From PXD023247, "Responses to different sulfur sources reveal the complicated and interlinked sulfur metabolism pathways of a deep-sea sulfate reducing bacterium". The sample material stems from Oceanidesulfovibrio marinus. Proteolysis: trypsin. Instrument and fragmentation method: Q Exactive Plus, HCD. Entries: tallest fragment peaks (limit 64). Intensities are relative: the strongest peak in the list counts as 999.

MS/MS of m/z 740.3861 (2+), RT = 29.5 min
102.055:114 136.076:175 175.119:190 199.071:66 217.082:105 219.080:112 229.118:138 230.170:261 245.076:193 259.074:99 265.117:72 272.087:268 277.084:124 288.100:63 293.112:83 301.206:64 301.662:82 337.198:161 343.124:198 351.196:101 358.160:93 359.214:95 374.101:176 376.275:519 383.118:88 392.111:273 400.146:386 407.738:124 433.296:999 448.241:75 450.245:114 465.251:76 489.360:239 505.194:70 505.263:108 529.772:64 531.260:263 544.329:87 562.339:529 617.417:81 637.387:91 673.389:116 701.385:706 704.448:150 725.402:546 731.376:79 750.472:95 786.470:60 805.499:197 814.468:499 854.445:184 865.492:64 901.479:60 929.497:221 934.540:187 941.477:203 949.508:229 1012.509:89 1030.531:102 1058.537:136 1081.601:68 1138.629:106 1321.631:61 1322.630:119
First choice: [+229.1629]-EGN[+0.9840]GLTVEQFR - toss-up, 45% or something else - toss-up, 55%
Neutral mass: 1478.758 Da
Assignments:
102.06 → Imm-E
175.12 → y1
230.17 → cleaved tag
359.21 → b1
450.25 → y3
531.26 → b3
731.38 → prec-H2O^2
901.48 → b7
949.51 → y8
1012.51 → b8-H2O
1030.53 → b8